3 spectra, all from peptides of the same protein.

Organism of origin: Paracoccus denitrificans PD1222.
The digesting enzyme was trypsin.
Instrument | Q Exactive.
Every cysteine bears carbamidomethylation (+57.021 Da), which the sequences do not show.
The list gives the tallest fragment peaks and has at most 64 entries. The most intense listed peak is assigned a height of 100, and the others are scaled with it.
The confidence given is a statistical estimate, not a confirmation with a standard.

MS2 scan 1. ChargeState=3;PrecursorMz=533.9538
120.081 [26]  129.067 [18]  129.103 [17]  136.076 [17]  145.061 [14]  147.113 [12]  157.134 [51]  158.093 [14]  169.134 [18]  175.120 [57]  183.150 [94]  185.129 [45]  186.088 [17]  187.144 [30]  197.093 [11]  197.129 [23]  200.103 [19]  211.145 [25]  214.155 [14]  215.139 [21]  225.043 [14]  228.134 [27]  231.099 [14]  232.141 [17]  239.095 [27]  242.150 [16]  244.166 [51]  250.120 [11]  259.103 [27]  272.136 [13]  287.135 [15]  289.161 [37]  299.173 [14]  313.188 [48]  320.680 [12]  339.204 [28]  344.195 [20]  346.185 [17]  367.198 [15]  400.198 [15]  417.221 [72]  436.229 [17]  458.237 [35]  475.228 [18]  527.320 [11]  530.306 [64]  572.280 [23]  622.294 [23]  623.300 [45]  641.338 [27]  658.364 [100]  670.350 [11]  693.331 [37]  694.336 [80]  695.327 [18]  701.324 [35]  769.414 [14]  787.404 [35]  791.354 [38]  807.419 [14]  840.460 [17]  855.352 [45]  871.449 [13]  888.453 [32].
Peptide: LAQLTGQTEQLQNR (high)
Peak identities: 175.120 y(1) | 289.161 y(2) | 417.221 y(3) | 530.306 y(4) | 658.364 y(5) | 787.404 y(6) | 888.453 y(7) | 185.129 b(2) | 313.188 b(3) | 527.320 b(5) | 158.093 y(1)-NH3 | 272.136 y(2)-NH3 | 400.198 y(3)-NH3 | 641.338 y(5)-NH3 | 157.134 a(2) | 287.135 TGQ internal

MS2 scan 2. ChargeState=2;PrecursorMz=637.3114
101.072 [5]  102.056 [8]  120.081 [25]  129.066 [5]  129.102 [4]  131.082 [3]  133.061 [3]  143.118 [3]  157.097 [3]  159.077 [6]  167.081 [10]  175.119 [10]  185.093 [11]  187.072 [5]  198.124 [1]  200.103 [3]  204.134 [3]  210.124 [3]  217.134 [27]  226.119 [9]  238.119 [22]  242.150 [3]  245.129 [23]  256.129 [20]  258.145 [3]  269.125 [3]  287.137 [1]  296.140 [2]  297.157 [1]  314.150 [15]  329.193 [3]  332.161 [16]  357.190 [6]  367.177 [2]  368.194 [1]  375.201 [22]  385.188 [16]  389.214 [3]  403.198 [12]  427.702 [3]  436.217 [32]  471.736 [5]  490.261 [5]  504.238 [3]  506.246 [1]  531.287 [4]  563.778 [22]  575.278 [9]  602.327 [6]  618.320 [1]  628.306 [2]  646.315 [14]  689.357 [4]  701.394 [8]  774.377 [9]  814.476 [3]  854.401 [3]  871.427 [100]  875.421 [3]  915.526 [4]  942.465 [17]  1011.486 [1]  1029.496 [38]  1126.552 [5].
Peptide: FPSAPQAAEAER (high)
Peak identities: 175.119 y(1) | 375.201 y(3) | 504.238 y(4) | 575.278 y(5) | 646.315 y(6) | 774.377 y(7) | 871.427 y(8) | 436.217 y(8)^2+ | 942.465 y(9) | 471.736 y(9)^2+ | 1029.496 y(10) | 1126.552 y(11) | 563.778 y(11)^2+ | 245.129 b(2) | 332.161 b(3) | 403.198 b(4) | 628.306 b(6) | 287.137 y(2)-NH3 | 357.190 y(3)-H2O | 854.401 y(8)-NH3 | 427.702 y(8)-NH3^2+ | 1011.486 y(10)-H2O | 506.246 y(10)-H2O^2+ | 314.150 b(3)-H2O | 385.188 b(4)-H2O | 217.134 a(2) | 131.082 SA-CO internal | 157.097 PS-CO internal | 159.077 SA internal | 167.081 PS-H2O internal | 185.093 PS internal | 198.124 PQ-CO internal | 200.103 QA internal | 226.119 PQ internal | 238.119 PSA-H2O internal | 256.129 PSA internal | 297.157 APQ internal | 368.194 APQA internal | 101.072 imm(Q) | 102.056 imm(E) | 120.081 imm(F)

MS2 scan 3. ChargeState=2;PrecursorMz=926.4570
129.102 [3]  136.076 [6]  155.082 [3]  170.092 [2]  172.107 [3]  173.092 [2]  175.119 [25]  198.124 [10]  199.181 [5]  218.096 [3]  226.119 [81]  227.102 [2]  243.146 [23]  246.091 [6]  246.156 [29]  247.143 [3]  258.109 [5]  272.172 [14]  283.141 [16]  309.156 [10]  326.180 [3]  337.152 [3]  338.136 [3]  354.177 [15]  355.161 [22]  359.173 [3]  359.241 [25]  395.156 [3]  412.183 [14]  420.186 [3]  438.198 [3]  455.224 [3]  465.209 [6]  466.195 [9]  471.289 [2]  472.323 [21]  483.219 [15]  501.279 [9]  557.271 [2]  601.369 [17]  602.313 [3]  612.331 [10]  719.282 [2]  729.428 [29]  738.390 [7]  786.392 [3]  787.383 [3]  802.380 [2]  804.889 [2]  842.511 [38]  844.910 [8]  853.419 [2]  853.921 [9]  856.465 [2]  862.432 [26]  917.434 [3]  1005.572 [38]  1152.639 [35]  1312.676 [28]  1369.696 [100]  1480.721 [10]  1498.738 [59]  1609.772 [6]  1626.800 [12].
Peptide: AGPQEGCFYLQEIIAR (high)
Peak identities: 175.119 y(1) | 246.156 y(2) | 359.241 y(3) | 472.323 y(4) | 601.369 y(5) | 729.428 y(6) | 842.511 y(7) | 1005.572 y(8) | 1152.639 y(9) | 1312.676 y(10) | 1369.696 y(11) | 1498.738 y(12) | 1626.800 y(13) | 862.432 y(14)^2+ | 226.119 b(3) | 354.177 b(4) | 483.219 b(5) | 1480.721 y(12)-H2O | 1609.772 y(13)-NH3 | 804.889 y(13)-H2O^2+ | 853.419 y(14)-H2O^2+ | 853.921 y(14)-NH3^2+ | 337.152 b(4)-NH3 | 465.209 b(5)-H2O | 466.195 b(5)-NH3 | 198.124 a(3) | 455.224 a(5) | 155.082 GP internal | 258.109 QE internal | 283.141 GPQ internal | 355.161 PQE internal | 412.183 GPQE internal | 719.282 PQEGCF internal | 136.076 imm(Y)

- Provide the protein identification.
  Cell division coordinator CpoB (cpoB, A1AZV6).

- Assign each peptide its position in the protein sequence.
  LAQLTGQTEQLQNR (79-92), AGPQEGCFYLQEIIAR (251-266), FPSAPQAAEAER (267-278).

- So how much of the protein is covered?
  They cover 42 of 309 residues (14%).